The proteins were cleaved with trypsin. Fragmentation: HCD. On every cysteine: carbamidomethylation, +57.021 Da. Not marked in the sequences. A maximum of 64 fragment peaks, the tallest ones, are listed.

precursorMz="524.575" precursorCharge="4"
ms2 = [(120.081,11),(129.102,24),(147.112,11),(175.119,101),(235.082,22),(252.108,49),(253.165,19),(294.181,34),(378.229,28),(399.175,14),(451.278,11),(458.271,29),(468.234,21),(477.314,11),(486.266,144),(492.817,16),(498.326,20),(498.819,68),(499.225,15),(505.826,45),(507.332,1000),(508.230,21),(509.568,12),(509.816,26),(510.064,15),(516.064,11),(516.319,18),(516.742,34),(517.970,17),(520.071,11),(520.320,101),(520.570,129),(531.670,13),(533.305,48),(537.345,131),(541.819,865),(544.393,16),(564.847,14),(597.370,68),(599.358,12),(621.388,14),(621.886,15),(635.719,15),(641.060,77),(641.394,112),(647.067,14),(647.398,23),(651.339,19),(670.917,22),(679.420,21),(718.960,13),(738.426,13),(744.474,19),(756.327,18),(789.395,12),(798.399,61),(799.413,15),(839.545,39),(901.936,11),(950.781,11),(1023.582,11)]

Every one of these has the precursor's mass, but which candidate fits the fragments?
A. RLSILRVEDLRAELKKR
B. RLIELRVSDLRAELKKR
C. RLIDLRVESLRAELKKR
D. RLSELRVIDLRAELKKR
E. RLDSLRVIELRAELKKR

RLSELRVIDLRAELKKR, option D. For the b and y ions, the match counts are 10 for A, 10 for B, 9 for C, 15 for D and 9 for E.

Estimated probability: 0.99
Identified fragments: 175.119 is y1, 253.165 is b2-NH3, 378.229 is b6 2+, 451.278 is b11 3+, 458.271 is a4, 486.266 is b4, 498.326 is y8-H2O 2+, 498.819 is y8-NH3 2+, 507.332 is y8 2+, 517.970 is b13 3+, 520.071 is parent-H2O 4+, 520.320 is parent-NH3 4+, 520.570 is parent-NH3 4+ M+1, 533.305 is b9-NH3 2+, 537.345 is y13 3+, 541.819 is b9 2+, 544.393 is y4, 564.847 is y9 2+, 621.388 is y10 2+, 621.886 is y10 2+ M+1, 641.060 is b16 3+, 641.394 is b16 3+ M+1, 647.067 is y16 3+, 647.398 is y16 3+ M+1, 670.917 is y11 2+, 738.426 is b6-NH3, 744.474 is y6